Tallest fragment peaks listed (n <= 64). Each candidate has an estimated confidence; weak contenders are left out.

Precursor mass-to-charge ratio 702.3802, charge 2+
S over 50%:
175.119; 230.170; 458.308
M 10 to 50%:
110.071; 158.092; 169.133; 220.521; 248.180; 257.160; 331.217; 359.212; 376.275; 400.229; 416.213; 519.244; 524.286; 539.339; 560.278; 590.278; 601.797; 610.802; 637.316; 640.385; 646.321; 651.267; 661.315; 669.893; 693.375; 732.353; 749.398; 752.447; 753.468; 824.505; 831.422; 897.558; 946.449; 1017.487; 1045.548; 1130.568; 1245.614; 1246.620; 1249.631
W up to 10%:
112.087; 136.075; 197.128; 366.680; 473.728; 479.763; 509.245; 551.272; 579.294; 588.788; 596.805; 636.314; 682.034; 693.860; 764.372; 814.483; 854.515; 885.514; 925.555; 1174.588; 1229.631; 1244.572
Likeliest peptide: [+229.1629]-EC[+57.0215]AAAVDALVR
Conf.: secure, 99%
Competing matches: none close
Mods: a TMT 6/10/11-plex tag on the N-terminus and carbamidomethylation on C2 | Precursor error: +1.2 ppm | Cleavages seen: 10 of 10 | Source protein: DNA repair protein RecO (recO, A0ABX6NEF9) | Protein positions: 231-241 | Species: Oceanidesulfovibrio marinus | Order not shown by the fragments: none
Interpreted peaks: y1 +R = 175.119; y4 +ALV = 458.308; y8 = 814.483; y9 +A = 885.514; y10 +C[+57.0215] = 1045.548; b1 +[+229.1629]-E = 359.212; b2 +C[+57.0215] = 519.244; b3 +A = 590.278; b4 +A = 661.315; b5 +A = 732.353; b6 +V = 831.422; b7 +D = 946.449; b8 +A = 1017.487; b9 +L = 1130.568; b10 +V = 1229.631; y1-NH3 = 158.092; y2-NH3 = 257.160; a1 = 331.217; precursor-H2O^2+ = 693.375; precursor-NH3^2+ = 693.860; imm. R-NH3 = 112.087; whole tag = 230.170

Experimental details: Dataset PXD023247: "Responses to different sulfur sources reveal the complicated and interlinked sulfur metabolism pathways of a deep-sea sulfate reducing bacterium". Organism: Oceanidesulfovibrio marinus. The sample: run type: fraction series; strain: CS1; material: cells. The proteins were cleaved with trypsin. Mass spectrometer: Q Exactive Plus. Fragmentation method: HCD.